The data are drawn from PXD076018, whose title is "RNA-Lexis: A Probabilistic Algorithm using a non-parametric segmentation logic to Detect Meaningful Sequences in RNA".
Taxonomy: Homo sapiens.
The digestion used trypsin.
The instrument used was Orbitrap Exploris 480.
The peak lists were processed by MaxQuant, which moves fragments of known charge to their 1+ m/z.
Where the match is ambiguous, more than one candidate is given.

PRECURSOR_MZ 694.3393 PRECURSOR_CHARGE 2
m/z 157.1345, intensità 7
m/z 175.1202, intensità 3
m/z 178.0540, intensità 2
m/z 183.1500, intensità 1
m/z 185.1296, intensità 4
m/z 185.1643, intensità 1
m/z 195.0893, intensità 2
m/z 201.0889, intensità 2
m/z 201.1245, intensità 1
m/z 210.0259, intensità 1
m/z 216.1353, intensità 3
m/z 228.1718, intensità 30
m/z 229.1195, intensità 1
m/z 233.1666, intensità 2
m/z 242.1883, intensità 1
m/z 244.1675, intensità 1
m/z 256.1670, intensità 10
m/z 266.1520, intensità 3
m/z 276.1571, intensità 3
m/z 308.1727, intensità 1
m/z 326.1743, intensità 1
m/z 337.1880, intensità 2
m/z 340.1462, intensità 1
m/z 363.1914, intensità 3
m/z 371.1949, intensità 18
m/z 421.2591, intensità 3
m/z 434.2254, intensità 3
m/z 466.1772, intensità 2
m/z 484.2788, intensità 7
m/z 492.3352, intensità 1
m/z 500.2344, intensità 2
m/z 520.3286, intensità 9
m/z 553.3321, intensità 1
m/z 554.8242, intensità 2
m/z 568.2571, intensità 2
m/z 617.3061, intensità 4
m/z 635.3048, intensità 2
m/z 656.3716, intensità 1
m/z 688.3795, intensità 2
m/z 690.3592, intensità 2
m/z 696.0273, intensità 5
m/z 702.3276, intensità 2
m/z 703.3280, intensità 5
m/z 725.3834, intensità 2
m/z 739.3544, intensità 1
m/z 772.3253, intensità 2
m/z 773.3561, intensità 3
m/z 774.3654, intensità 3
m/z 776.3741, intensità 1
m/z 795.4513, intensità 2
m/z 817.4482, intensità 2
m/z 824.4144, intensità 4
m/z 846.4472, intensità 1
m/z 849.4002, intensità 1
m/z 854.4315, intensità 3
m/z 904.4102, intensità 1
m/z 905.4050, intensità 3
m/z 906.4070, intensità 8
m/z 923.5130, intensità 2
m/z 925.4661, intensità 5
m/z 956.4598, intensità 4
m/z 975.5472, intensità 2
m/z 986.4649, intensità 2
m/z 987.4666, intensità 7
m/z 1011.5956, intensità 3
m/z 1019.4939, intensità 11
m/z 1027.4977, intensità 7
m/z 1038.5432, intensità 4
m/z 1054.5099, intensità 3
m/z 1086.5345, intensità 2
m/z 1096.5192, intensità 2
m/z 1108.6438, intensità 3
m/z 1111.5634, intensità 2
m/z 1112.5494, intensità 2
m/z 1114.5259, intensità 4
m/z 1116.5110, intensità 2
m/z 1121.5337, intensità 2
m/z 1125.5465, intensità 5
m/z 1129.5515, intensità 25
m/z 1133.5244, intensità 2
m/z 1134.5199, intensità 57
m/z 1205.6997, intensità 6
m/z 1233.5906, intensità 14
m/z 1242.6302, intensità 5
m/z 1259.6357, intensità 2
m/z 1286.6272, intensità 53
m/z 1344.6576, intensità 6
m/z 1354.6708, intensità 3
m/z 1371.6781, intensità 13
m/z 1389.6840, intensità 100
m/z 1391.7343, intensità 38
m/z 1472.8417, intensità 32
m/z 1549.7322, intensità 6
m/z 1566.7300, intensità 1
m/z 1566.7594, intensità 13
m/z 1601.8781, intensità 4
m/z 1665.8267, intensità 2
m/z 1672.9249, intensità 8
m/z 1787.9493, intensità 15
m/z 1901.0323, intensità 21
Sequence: [Carbamidomethyl]-VVDLMAHMASKE
Probability correct: 0.40
Measured neutral mass: 1386.664 Da
Annotation: 228.1718 a2, 256.1670 b2, 276.1571 y2, 363.1914 y3, 371.1949 b3, 434.2254 y4, 484.2788 b4, 702.3276 y6, 904.4102 y8